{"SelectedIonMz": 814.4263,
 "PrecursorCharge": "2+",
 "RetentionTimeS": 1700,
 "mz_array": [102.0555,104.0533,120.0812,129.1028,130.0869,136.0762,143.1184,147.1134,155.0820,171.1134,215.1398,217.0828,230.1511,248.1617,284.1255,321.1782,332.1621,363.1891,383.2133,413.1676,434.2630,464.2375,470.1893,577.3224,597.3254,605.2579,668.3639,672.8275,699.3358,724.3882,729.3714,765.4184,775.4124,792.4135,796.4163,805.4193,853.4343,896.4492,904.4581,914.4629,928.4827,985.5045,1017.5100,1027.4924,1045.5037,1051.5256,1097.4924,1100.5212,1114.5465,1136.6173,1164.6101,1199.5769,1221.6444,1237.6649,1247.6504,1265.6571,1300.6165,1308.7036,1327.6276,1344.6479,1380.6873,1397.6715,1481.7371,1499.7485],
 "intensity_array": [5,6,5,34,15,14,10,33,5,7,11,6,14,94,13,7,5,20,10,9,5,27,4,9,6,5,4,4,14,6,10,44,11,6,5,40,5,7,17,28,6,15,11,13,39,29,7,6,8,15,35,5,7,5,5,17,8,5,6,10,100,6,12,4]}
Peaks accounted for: 147.1134 (y1 +K) | 248.1617 (y2 +T) | 363.1891 (y3 +D) | 464.2375 (y4 +T) | 577.3224 (y5 +L) | 724.3882 (y6 +F) | 853.4343 (y7 +E) | 1344.6479 (y11) | 672.8275 (y11++) | 729.3714 (y12++ +I) | 171.1134 (b2 +GL) | 775.4124 (b7) | 904.4581 (b8 +E) | 1051.5256 (b9 +F) | 1164.6101 (b10 +L) | 1265.6571 (b11 +T) | 1380.6873 (b12 +D) | 1481.7371 (b13 +T) | 129.1028 (y1-H2O) | 130.0869 (y1-NH3) | 230.1511 (y2-H2O) | 1327.6276 (y11-NH3) | 1247.6504 (b11-H2O) | 143.1184 (a2) | 1136.6173 (a10) | 1237.6649 (a11) | 805.4193 (prec-H2O++) | 215.1398 (internal LT) | 217.0828 (internal TD) | 102.0555 (immonium E) | 120.0812 (immonium F) | 136.0762 (immonium Y)
Sequence: GLIGYRDEFLTDTK, probability 99%
Intensity explained: 66%; Organism: Nitratidesulfovibrio vulgaris; Neutral mass: 1626.838 Da
Probably co-isolated: EISGRLEEMPGEEGYPAYLSSK/3 at m/z 814.73, with 321.1782 (y3) | 434.2630 (y4) | 597.3254 (y5) | 668.3639 (y6) | 765.4184 (y7) | 914.4629 (b8) | 928.4827 (y8) | 985.5045 (y9) | 1045.5037 (b9) | 1114.5465 (y10) | 1199.5769 (b11) | 1300.6165 (y12) | 1397.6715 (y13)

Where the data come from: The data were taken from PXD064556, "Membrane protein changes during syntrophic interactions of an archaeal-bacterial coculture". Species in the dataset: Nitratidesulfovibrio vulgaris str. Hildenborough and Methanococcus maripaludis S2. Experimental condition: material: whole cells; medium: CCMA medium, anaerobic, 37 °C; time: stationary phase. The proteins underwent trypsin digestion. The measurements used Orbitrap Exploris 480 as the mass spectrometer and HCD for fragmentation.